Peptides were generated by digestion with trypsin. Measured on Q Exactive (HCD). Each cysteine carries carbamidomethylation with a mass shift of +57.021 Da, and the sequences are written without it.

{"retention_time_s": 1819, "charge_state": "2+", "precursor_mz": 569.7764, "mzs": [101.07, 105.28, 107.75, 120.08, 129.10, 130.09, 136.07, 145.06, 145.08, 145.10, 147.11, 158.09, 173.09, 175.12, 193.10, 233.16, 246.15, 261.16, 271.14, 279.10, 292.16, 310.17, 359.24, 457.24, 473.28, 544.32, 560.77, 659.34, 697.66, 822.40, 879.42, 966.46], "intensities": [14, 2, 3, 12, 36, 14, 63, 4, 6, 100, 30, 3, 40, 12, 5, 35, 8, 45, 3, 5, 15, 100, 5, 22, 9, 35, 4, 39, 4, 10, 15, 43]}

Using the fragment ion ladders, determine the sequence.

A precursor at m/z 569.7764 with charge 2+ means a neutral mass of 1137.538 Da.

Take water plus a proton (19.018) as the start and read the y series from the C-terminus:
y1 175.12: +156.10 = R
y2 246.15: +71.03 = A
y3 359.24: +113.09 = L/I
y4 473.28: +114.04 = N
y5 544.32: +71.04 = A
y6 659.34: +115.02 = D
y7 822.40: +163.06 = Y
y8 879.42: +57.02 = G
y9 966.46: +87.04 = S
Delta mass, final y ion to intact peptide (MH+): 172.09 = a mass that would fit A + T

From these steps alone: <172.09>SGYDANLAR. I and L are not distinguished.

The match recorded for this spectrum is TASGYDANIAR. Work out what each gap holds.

Gap 172.09 -> TA (172.085)
Its calculated mass is 1137.541 Da, and the precursor gives 1137.538.

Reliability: high, 99%
Fragment assignments:
136.07 → Imm-Y
145.06 → internal-SG
145.10 → a2
158.09 → y1-NH3
173.09 → b2
175.12 → y1
246.15 → y2
279.10 → internal-YD
359.24 → y3
473.28 → y4
544.32 → y5
560.77 → parent-H2O++
659.34 → y6
822.40 → y7
879.42 → y8
966.46 → y9